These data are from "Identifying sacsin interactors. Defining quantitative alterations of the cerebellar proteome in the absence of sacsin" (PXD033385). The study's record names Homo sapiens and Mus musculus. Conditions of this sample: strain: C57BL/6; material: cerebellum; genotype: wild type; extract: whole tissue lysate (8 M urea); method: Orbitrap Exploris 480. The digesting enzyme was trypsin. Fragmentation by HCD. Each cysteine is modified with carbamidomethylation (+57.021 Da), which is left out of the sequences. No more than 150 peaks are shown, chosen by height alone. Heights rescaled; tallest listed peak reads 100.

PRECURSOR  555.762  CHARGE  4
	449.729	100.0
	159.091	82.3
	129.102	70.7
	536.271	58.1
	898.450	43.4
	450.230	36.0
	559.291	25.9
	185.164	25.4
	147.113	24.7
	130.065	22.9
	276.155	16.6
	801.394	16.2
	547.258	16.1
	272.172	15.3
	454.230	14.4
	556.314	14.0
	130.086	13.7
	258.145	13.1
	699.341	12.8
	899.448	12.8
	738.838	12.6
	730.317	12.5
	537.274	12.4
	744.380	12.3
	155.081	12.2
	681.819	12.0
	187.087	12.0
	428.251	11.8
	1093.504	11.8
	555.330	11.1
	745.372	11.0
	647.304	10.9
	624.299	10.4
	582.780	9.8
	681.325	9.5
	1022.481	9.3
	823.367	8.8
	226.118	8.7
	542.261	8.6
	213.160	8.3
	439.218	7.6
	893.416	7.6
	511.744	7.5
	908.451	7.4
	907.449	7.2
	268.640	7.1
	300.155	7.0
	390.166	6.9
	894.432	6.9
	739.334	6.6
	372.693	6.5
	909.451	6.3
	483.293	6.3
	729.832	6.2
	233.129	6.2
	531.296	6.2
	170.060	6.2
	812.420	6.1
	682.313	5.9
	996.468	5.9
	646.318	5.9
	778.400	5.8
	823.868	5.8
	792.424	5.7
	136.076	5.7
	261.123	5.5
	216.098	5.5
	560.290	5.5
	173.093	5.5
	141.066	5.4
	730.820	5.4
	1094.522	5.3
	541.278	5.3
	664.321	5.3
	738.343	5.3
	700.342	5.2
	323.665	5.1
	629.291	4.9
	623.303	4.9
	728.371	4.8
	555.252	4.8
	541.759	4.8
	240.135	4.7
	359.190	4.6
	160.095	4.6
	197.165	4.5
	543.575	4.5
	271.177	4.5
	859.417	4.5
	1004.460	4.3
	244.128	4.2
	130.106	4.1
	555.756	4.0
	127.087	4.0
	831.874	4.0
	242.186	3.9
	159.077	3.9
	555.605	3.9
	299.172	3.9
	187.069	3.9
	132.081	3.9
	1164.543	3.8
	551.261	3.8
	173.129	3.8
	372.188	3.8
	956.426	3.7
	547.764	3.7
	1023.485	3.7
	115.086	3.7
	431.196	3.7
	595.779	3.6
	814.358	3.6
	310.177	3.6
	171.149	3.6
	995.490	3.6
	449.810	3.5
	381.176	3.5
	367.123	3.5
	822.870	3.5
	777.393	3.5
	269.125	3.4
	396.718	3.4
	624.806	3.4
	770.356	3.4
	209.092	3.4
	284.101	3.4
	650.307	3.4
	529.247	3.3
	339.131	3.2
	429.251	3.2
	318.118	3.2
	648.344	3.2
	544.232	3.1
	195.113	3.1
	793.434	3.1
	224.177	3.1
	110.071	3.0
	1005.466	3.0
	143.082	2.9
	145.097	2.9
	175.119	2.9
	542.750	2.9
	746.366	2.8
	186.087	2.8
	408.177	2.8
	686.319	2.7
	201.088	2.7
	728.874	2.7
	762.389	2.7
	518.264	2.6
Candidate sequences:
* KLGEMWNNT(-18.01)AADDKQPYEK (90%)
Modified residues: dehydration on T9
Monoisotopic mass: 2219.0317 Da
Intensity explained: 51%
Neutral mass: 2219.019 Da
Order not fixed by the main ion series: K1-L2, G3-E4
Peak identities: {"159.091": "imm(W)", "129.102": "y1-H2O", "536.271": "y4", "559.291": "b5", "147.113": "y1", "276.155": "y2", "547.258": "y9^2", "454.230": "y7^2", "130.086": "y1-NH3", "258.145": "y2-H2O", "537.274": "y4 iso1", "155.081": "internal-T(-18.01)A", "428.251": "b4", "1093.504": "y9", "745.372": "b6", "647.304": "y5-NH3", "624.299": "y11^2", "582.780": "y10^2", "681.325": "y12^2", "1022.481": "y8", "226.118": "internal-QP", "542.261": "b5-NH3", "439.218": "y3", "511.744": "y8^2", "908.451": "y7 iso1", "907.449": "y7", "268.640": "y4^2", "300.155": "internal-LGE", "390.166": "internal-PYE", "909.451": "y7 iso2", "729.832": "y13-NH3^2", "233.129": "internal-PY-CO", "531.296": "a5", "646.318": "y5-H2O", "792.424": "y6", "136.076": "imm(Y)", "261.123": "internal-PY", "560.290": "b5 iso1", "541.278": "b5-H2O", "664.321": "y5", "738.343": "y13^2", "323.665": "y5-H2O^2", "160.095": "imm(W) iso1", "859.417": "b7", "1004.460": "y8-H2O", "244.128": "internal-DK", "130.106": "y1-H2O iso1", "127.087": "internal-T(-18.01)A-CO", "242.186": "b2", "1164.543": "y10", "551.261": "p-H2O^4", "372.188": "internal-DKQ", "956.426": "b8-NH3", "547.764": "y9^2 iso1", "1023.485": "y8 iso1", "115.086": "internal-AA-CO", "431.196": "internal-LGEM", "822.870": "y14-NH3^2", "269.125": "internal-NT(-18.01)A", "396.718": "y6^2", "624.806": "y11^2 iso1", "770.356": "b14-NH3^2", "429.251": "b4 iso1", "793.434": "y6 iso1", "224.177": "b2-H2O", "1005.466": "y8-H2O iso1", "143.082": "internal-AA", "518.264": "y4-H2O"}